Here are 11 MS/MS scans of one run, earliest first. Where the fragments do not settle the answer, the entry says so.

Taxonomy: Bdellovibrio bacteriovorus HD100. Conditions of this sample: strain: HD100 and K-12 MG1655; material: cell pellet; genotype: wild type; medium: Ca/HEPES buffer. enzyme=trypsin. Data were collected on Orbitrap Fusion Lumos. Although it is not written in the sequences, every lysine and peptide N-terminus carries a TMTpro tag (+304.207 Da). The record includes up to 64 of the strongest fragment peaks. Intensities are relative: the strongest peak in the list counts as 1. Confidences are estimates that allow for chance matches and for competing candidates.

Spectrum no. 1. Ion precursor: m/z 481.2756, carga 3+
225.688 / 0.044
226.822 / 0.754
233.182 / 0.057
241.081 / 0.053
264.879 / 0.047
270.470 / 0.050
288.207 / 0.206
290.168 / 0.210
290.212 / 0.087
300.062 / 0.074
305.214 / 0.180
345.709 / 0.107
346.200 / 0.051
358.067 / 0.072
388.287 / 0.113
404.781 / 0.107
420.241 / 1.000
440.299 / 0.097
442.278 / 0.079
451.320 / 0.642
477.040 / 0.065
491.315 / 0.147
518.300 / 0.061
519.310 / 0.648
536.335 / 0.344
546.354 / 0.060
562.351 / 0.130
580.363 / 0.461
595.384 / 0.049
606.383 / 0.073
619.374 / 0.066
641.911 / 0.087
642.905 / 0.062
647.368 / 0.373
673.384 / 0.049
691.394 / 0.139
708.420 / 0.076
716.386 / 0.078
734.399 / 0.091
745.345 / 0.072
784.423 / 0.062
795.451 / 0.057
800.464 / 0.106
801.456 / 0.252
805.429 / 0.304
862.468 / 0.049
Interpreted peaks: y1 at 451.320 | y2 at 580.363 | y3 at 708.420 | y4 at 795.451 | b1 at 420.241 | b2 at 519.310 | b3 at 647.368 | b4 at 734.399 | y2-H2O at 562.351 | y3-NH3 at 691.394 | y3-H2O(2+) at 345.709 | y3-NH3(2+) at 346.200 | b4-H2O at 716.386 | a2 at 491.315 | a3 at 619.374 | tag ion at 305.214
Interpretation: DVQSQEK, 95%
Formula: C49[13C]14H106N12[15N]4O21; Bonds covered: 6 of 6; Source protein: Uncharacterized protein (Bd3018, Q6MIX7); Observed mass: 1440.805 Da

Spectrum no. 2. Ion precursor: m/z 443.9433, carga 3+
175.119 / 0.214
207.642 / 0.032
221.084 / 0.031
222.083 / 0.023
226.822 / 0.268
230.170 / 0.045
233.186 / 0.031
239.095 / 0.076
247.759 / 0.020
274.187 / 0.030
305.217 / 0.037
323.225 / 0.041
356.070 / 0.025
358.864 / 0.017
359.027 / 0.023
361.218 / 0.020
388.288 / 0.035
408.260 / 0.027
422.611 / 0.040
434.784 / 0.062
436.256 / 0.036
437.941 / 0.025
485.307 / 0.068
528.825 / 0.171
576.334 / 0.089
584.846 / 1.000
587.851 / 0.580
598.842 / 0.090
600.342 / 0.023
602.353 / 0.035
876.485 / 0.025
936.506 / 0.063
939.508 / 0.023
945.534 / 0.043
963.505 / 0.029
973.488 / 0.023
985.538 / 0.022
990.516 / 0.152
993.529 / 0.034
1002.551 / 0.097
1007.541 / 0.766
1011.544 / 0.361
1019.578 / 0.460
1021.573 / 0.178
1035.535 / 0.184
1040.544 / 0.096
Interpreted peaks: no ion series assigned
Interpretation: no reliable match
Observed mass: 1328.808 Da

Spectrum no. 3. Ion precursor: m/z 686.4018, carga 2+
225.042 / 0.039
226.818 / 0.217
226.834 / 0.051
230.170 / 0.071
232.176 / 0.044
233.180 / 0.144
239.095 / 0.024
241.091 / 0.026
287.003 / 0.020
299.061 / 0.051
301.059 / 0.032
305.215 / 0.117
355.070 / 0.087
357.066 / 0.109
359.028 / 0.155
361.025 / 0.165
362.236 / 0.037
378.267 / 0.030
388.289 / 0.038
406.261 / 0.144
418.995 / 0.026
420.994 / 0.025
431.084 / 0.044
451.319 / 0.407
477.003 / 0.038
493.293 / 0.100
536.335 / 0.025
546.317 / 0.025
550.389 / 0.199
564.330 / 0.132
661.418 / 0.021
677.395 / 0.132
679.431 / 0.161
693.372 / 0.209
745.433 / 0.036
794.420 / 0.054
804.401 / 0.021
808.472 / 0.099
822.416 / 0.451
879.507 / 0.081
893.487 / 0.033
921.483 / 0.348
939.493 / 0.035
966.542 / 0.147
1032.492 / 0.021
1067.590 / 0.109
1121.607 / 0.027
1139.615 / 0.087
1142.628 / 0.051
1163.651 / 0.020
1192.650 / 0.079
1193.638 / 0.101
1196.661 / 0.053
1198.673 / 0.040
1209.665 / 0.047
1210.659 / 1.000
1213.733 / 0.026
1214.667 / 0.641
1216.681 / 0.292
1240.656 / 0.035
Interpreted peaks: no ion series assigned
Interpretation: none found
Observed mass: 1370.789 Da

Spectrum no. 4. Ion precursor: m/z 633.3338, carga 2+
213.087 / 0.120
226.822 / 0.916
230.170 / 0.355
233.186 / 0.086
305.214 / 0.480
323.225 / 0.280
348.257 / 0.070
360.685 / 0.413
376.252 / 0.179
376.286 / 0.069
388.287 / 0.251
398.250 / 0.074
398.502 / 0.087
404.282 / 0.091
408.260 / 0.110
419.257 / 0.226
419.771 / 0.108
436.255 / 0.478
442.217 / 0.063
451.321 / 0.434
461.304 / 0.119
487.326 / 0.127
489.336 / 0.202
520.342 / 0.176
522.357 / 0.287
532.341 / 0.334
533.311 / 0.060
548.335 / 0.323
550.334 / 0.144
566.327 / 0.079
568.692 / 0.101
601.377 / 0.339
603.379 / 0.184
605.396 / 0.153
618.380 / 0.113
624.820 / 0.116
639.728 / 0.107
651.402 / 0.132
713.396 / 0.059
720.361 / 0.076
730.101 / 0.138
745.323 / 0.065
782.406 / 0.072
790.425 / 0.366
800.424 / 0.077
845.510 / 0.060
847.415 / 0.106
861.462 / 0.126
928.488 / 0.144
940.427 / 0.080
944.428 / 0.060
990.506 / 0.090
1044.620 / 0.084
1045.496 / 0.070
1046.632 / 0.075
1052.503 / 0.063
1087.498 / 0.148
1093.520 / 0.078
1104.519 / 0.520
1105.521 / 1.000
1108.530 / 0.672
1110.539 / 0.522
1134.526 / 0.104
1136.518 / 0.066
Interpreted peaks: y7 at 847.415 | b1 at 419.257 | b2 at 566.327 | b3 at 713.396 | b4 at 800.424 | b6 at 928.488 | b4-H2O at 782.406 | p-NH3(2+) at 624.820 | tag ion at 305.214
Interpretation: NFFSAGYR, 70%
Observed mass: 1264.653 Da

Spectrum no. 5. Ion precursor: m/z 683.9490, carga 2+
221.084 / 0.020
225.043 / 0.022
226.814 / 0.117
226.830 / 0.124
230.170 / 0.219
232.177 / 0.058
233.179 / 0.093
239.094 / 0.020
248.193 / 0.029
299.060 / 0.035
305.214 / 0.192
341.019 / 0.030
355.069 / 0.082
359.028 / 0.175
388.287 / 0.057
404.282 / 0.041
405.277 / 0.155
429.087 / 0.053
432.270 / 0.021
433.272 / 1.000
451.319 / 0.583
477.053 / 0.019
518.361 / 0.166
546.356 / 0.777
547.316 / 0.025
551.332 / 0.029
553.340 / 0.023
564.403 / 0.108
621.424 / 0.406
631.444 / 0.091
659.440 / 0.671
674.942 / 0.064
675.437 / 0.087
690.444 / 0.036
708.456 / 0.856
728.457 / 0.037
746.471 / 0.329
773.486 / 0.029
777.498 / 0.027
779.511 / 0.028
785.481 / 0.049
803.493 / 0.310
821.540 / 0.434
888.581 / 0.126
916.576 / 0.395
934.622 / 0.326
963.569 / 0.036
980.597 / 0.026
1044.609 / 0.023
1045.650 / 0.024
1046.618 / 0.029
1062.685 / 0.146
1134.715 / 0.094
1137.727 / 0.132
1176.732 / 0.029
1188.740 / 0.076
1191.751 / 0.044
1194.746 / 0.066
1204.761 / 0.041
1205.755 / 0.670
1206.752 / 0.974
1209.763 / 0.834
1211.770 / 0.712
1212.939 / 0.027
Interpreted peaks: y1 at 451.319 | y2 at 564.403 | y3 at 621.424 | y4 at 708.456 | y5 at 821.540 | y6 at 934.622 | b1 at 433.272 | b2 at 546.356 | b3 at 659.440 | b4 at 746.471 | b5 at 803.493 | b6 at 916.576 | y4-H2O at 690.444 | b4-H2O at 728.457 | b5-H2O at 785.481 | a1 at 405.277 | a2 at 518.361 | a3 at 631.444 | a6 at 888.581 | p-H2O(2+) at 674.942 | p-NH3(2+) at 675.437 | tag ion at 305.214
Interpretation: QIISGIK, 90%
Formula: C50[13C]14H113N11[15N]4O16; Bonds covered: 6 of 6; Source protein: Methionine--tRNA ligase (metG, Q6MMA3); Observed mass: 1365.883 Da

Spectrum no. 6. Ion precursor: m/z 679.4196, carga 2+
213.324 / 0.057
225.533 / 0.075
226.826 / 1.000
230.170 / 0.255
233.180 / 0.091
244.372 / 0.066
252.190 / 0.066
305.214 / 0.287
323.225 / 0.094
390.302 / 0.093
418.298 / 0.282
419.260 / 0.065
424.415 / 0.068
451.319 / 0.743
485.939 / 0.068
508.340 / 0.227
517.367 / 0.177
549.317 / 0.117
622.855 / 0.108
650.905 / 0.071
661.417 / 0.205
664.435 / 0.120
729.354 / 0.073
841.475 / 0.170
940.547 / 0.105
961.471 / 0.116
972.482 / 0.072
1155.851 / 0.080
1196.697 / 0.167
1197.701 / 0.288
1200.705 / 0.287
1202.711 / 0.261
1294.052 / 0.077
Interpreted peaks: no ion series assigned
Interpretation: no confident match
Observed mass: 1356.825 Da

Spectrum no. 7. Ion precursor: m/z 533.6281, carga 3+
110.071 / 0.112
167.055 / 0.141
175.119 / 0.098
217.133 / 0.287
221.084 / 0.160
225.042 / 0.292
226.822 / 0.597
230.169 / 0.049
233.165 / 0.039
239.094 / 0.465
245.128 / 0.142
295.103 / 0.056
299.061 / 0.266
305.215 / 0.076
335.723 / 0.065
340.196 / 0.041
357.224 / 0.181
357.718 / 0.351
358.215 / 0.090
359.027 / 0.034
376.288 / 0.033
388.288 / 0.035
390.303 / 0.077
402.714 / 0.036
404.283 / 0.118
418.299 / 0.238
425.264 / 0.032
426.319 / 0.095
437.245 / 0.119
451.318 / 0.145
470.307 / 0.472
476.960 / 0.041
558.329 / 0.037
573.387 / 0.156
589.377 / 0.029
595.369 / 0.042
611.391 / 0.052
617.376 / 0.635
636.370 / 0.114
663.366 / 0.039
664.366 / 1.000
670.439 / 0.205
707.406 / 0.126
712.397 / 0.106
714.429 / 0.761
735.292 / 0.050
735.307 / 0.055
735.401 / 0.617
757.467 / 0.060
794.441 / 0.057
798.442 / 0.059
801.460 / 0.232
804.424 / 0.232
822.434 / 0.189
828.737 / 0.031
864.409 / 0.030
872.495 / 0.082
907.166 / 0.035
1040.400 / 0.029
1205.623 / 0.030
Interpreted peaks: no ion series assigned
Interpretation: no peptide assigned
Observed mass: 1597.862 Da

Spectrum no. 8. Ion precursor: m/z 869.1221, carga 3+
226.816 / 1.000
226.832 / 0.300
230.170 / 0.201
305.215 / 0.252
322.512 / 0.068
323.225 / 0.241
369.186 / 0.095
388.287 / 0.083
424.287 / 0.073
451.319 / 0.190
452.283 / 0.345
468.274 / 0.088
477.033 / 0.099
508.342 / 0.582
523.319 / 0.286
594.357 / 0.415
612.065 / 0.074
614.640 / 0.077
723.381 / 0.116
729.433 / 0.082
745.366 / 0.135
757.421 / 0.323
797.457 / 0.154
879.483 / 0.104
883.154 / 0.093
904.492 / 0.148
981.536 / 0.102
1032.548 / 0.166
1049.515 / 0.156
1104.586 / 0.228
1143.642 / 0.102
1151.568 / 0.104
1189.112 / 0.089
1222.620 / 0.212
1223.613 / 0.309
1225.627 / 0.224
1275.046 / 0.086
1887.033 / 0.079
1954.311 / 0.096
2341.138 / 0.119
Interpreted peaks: no ion series assigned
Interpretation: not identified
Observed mass: 2604.344 Da

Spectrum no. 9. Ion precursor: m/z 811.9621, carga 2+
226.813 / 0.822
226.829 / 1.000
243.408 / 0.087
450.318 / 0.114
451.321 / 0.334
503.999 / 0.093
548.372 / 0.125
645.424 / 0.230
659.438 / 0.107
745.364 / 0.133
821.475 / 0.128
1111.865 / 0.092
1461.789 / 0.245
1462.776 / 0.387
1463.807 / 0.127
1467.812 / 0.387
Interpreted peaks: no ion series assigned
Interpretation: no confident match
Observed mass: 1621.910 Da

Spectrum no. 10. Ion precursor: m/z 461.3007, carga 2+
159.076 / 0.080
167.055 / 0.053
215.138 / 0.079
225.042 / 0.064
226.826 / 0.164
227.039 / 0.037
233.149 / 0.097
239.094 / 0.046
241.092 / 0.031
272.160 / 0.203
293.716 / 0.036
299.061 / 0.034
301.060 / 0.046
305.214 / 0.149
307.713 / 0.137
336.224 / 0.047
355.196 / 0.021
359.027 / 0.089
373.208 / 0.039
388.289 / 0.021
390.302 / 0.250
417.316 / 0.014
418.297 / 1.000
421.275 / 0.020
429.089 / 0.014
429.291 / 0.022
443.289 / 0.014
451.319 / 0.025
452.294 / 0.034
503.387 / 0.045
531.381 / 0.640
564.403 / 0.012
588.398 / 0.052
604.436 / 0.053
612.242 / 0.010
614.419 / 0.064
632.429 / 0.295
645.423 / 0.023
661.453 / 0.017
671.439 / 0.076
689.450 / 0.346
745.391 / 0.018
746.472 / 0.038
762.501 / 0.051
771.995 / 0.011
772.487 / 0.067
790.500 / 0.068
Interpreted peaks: no ion series assigned
Interpretation: unknown
Observed mass: 920.587 Da

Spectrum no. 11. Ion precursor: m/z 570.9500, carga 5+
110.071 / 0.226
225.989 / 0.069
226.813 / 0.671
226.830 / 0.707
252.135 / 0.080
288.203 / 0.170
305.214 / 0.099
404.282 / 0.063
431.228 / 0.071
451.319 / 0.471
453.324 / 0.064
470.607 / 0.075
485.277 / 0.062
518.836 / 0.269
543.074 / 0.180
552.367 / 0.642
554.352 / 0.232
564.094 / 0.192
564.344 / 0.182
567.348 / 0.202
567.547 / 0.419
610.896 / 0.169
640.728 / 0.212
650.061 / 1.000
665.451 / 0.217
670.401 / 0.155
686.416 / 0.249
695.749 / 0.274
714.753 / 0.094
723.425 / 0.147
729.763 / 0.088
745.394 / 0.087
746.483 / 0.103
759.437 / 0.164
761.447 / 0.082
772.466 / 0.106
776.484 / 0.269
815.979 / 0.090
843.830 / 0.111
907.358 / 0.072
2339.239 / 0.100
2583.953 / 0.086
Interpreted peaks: y1 at 451.319 | y2 at 552.367 | y3 at 665.451 | y10(2+) at 759.437 | y11(2+) at 815.979 | b4(2+) at 518.836 | b5(2+) at 554.352 | b6(2+) at 610.896 | b12(3+) at 650.061 | b13(3+) at 695.749 | y7-H2O(2+) at 564.344 | p-H2O(5+) at 567.348 | p-NH3(5+) at 567.547 | imm. H at 110.071 | tag ion at 305.214
Interpretation: KGLEAIITDRIEHTLTK, 99%
Formula: C109[13C]21H223N27[15N]6O36; Bonds covered: 9 of 16; Source protein: Penicillin-binding protein (Bd0141, Q6MRE6); Observed mass: 2849.714 Da